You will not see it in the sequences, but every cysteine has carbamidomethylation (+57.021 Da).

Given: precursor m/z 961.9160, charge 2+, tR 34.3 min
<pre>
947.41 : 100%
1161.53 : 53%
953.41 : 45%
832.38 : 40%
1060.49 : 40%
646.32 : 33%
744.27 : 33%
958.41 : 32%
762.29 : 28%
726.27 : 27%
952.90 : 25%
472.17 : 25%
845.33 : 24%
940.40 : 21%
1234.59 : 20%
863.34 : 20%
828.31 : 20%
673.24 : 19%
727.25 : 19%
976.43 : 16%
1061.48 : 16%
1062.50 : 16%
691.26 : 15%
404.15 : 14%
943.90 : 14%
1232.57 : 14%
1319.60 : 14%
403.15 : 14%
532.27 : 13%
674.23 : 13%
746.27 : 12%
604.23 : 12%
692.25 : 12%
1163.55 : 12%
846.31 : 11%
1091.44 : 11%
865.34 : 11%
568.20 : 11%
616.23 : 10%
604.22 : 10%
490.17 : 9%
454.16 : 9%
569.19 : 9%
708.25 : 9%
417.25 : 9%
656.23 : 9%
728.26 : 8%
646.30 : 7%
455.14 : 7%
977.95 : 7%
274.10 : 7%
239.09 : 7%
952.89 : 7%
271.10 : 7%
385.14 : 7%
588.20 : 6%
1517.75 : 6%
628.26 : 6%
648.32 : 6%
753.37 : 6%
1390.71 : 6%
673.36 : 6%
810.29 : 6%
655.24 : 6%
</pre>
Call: ESADSNSATIDDANDLER (very strong, 99%)
Modified residues: none
Monoisotopic mass: 1921.8137 Da
Precursor error: +1.9 ppm
Matched intensity: 63%
Observed mass: 1921.817 Da
Labelled peaks:
y3 417.25
y4 532.27
y5 646.32
y7 832.38
y8 947.41
y9 1060.49
y10 1161.53
y11 1232.57
y12 1319.60
b4 403.15
b5 490.17
b6 604.22
b7 691.26
b8 762.29
b9 863.34
b10 976.43
b11 1091.44
b4-H2O 385.14
b5-H2O 472.17
b7-H2O 673.24
b7-NH3 674.23
b8-H2O 744.27
b9-H2O 845.33
b9-NH3 846.31
b10-H2O 958.41
precursor-H2O 2+ 952.90
precursor-NH3 2+ 953.41

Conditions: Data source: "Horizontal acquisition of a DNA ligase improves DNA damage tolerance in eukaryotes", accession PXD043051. Organism of origin: Adineta vaga. Experimental condition: material: whole animal soluble protein extract. The digestion used trypsin. Data were collected on timsTOF Pro.